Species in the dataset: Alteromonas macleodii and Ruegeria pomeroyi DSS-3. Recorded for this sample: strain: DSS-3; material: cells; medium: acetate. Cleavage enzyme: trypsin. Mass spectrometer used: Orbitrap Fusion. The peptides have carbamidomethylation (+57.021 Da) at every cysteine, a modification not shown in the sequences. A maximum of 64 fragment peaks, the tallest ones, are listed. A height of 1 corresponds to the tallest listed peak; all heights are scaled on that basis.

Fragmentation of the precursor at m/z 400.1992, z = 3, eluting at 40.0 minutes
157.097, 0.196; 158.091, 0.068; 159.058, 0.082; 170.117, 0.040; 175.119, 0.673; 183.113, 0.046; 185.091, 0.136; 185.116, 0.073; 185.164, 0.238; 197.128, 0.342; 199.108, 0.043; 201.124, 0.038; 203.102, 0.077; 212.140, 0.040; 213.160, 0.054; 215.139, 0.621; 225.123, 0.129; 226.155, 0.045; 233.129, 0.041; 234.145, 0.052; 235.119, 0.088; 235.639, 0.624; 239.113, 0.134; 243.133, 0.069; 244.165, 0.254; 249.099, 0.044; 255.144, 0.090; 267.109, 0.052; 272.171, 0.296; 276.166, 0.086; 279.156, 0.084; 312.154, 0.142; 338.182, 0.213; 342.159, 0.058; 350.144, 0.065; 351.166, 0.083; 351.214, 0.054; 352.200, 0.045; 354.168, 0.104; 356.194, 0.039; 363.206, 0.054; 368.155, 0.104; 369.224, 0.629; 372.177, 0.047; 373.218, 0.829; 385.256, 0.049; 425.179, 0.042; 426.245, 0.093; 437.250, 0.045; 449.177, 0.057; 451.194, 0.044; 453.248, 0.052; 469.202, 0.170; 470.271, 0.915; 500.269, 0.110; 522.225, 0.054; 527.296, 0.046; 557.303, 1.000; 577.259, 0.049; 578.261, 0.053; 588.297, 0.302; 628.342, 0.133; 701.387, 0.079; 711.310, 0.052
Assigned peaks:
- y1, 175.119
- y2, 272.171
- y3, 369.224
- y3++, 185.116
- y4, 470.271
- y4++, 235.639
- b3, 368.155
- b4, 469.202
- y1-NH3, 158.091
- y2-NH3, 255.144
- y3-H2O, 351.214
- y3-NH3, 352.200
- y4-NH3, 453.248
- b3-H2O, 350.144
- b4-H2O, 451.194
- b6-H2O, 711.310
- a2, 203.102
First choice: TEHTPYTPPR, 0.99
Precursor mass error: -1.7 ppm; Backbone bonds with an ion: 6 of 9; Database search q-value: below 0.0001; Taxon: Ruegeria pomeroyi